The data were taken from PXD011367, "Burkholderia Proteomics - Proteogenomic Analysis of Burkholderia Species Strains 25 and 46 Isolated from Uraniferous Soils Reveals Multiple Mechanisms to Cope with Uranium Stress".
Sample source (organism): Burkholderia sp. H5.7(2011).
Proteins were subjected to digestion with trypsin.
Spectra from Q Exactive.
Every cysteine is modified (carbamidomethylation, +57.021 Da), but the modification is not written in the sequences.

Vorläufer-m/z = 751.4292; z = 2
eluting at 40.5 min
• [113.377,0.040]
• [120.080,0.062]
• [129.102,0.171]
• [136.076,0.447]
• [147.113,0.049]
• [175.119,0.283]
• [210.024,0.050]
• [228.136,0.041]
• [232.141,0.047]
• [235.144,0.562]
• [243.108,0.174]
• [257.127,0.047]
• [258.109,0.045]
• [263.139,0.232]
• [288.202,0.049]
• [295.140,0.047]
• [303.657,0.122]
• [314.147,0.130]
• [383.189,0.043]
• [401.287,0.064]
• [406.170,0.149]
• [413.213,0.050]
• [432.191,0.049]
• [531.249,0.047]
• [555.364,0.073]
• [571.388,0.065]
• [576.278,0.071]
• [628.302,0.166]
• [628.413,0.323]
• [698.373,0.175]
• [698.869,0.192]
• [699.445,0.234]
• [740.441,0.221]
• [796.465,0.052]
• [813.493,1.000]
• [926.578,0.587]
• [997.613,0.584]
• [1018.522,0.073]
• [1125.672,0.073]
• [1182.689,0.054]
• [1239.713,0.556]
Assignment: VYGGQAINAGGIIVR[Methyl]
ID confidence: about even
Also possible: none close
Measured neutral mass: 1500.844 Da
Peak assignments: {"288.20": "y2", "401.29": "y3", "571.39": "y5", "628.41": "y6", "699.45": "y7", "813.49": "y8", "926.58": "y9", "997.61": "y10", "1125.67": "y11", "1182.69": "y12", "1239.71": "y13", "263.14": "b2", "576.28": "b6", "796.47": "y8-NH3", "235.14": "a2", "228.14": "int(IN)", "243.11": "int(GGQ)", "314.15": "int(GGQA)", "406.17": "int(YGGQ)", "136.08": "Y immonium"}